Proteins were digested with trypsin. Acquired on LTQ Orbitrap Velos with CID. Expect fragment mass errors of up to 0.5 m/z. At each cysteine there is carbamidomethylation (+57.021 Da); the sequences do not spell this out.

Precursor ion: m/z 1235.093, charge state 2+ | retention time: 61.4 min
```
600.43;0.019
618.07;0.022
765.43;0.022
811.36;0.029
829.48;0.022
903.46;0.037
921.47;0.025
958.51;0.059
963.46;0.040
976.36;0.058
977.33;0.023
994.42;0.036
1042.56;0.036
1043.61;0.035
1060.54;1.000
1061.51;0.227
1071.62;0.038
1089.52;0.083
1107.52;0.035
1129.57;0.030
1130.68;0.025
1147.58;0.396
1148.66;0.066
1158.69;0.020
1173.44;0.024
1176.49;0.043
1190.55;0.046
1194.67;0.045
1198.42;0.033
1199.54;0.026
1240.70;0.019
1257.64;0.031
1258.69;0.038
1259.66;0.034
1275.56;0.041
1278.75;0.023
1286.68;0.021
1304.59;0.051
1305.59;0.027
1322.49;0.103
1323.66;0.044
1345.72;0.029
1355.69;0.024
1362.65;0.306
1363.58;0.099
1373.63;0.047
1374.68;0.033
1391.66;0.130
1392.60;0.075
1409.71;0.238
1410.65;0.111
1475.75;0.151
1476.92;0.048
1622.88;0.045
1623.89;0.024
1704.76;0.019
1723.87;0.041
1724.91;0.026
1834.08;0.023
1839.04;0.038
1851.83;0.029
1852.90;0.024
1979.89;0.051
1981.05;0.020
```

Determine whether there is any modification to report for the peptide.
No, none.

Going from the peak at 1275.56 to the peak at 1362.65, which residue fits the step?
Here the gap is 87.09, a match for serine (S) with its residue mass of 87.03.

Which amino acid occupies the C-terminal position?
Lysine, written K.

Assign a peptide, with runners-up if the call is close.
SVSDELDTFLSQSPPTFQQQSK
How sure: 0.99

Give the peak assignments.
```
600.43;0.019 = ?
618.07;0.022 = ?
765.43;0.022 = y6
811.36;0.029 = ?
829.48;0.022 = b8-18
903.46;0.037 = ?
921.47;0.025 = ?
958.51;0.059 = ?
963.46;0.040 = y8
976.36;0.058 = ?
977.33;0.023 = ?
994.42;0.036 = b9
1042.56;0.036 = y9-18
1043.61;0.035 = ?
1060.54;1.000 = y9
1061.51;0.227 = y9 M+1
1071.62;0.038 = ?
1089.52;0.083 = b10-18
1107.52;0.035 = b10
1129.57;0.030 = y10-18
1130.68;0.025 = y10-18 M+1
1147.58;0.396 = y10
1148.66;0.066 = y10 M+1
1158.69;0.020 = ?
1173.44;0.024 = ?
1176.49;0.043 = b11-18
1190.55;0.046 = ?
1194.67;0.045 = b11
1198.42;0.033 = ?
1199.54;0.026 = ?
1240.70;0.019 = ?
1257.64;0.031 = y11-18
1258.69;0.038 = y11-17
1259.66;0.034 = y11-17 M+1
1275.56;0.041 = y11
1278.75;0.023 = ?
1286.68;0.021 = ?
1304.59;0.051 = b12-18
1305.59;0.027 = ?
1322.49;0.103 = b12
1323.66;0.044 = b12 M+1
1345.72;0.029 = y12-17
1355.69;0.024 = ?
1362.65;0.306 = y12
1363.58;0.099 = y12 M+1
1373.63;0.047 = ?
1374.68;0.033 = ?
1391.66;0.130 = b13-18
1392.60;0.075 = ?
1409.71;0.238 = b13
1410.65;0.111 = b13 M+1
1475.75;0.151 = y13
1476.92;0.048 = y13 M+1
1622.88;0.045 = y14
1623.89;0.024 = y14 M+1
1704.76;0.019 = b16
1723.87;0.041 = y15
1724.91;0.026 = y15 M+1
1834.08;0.023 = ?
1839.04;0.038 = ?
1851.83;0.029 = b17
1852.90;0.024 = b17 M+1
1979.89;0.051 = b18
1981.05;0.020 = b18 M+1
```